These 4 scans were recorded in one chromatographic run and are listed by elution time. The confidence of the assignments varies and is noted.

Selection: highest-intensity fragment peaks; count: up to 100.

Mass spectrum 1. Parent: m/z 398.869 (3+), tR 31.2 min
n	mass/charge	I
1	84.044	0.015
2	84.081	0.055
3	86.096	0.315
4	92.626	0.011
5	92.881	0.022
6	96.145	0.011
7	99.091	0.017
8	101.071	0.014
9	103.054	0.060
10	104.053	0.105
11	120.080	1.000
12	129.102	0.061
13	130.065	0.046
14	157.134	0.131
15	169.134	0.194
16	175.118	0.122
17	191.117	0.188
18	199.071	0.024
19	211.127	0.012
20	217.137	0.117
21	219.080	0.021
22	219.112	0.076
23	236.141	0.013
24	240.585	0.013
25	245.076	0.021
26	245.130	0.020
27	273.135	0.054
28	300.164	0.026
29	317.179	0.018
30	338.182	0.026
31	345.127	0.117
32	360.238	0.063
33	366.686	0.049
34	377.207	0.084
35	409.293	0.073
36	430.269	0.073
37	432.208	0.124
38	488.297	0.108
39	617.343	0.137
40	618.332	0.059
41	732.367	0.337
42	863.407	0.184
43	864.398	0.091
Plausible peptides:
* FALMDEQGKR - confident
What each peak is:
- 84.04: imm E-H2O
- 84.08: imm K-NH3
- 86.10: imm L/I
- 101.07: imm Q
- 104.05: imm M
- 120.08: imm F
- 175.12: y1
- 191.12: a2
- 219.11: b2
- 236.14: y4-NH3 2+
- 245.08: internal DE
- 300.16: y5-H2O 2+
- 360.24: y3
- 366.69: y6 2+
- 432.21: y7 2+
- 488.30: y4
- 617.34: y5
- 732.37: y6
- 863.41: y7

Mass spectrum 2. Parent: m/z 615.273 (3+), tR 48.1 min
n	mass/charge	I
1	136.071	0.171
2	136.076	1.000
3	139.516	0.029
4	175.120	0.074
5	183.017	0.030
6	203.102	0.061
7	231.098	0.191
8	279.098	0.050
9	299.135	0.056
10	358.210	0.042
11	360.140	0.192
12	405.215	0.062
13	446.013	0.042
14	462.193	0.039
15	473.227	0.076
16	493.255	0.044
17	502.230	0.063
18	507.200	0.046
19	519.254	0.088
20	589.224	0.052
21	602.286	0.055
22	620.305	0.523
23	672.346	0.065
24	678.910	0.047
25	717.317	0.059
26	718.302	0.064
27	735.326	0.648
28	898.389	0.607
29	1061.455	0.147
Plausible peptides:
* TEEIFYYYDTNTER - confident
What each peak is:
- 136.08: imm Y
- 175.12: y1
- 203.10: a2
- 231.10: b2
- 279.10: internal YD
- 360.14: b3
- 405.22: y3
- 473.23: b4
- 502.23: y4-NH3
- 519.25: y4
- 602.29: b5-H2O
- 620.31: b5
- 717.32: y6-H2O
- 718.30: y6-NH3
- 735.33: y6
- 898.39: y7
- 1061.46: y8

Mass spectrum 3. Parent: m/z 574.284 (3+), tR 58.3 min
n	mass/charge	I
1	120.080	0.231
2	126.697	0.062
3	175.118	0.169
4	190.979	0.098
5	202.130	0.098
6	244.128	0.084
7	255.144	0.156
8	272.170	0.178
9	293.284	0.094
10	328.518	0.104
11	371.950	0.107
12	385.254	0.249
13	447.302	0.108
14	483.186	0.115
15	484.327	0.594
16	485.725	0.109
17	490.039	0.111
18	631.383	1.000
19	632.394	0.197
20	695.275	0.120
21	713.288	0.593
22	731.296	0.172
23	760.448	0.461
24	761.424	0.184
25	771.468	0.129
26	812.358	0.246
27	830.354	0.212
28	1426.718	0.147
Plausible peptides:
* EEHSFTVMEFVLPR - confident
What each peak is:
- 120.08: imm F
- 175.12: y1
- 255.14: y2-NH3
- 272.17: y2
- 385.25: y3
- 483.19: b4
- 484.33: y4
- 631.38: y5
- 713.29: b6-H2O
- 731.30: b6
- 760.45: y6
- 812.36: b7-H2O
- 830.35: b7

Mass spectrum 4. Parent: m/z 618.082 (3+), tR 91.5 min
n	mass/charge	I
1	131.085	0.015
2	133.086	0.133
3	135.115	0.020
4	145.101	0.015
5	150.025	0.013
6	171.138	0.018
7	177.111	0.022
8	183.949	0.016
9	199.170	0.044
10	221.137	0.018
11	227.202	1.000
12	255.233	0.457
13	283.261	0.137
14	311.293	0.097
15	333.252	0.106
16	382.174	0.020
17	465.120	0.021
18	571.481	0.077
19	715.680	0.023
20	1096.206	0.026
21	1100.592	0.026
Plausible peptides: unknown

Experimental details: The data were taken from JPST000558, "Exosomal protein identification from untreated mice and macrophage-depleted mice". The sample was prepared from Mus musculus. Exosomes isolated from mouse plasma; proteomic LC-MS/MS on a Q Exactive. The protease used was trypsin. Run on Q Exactive.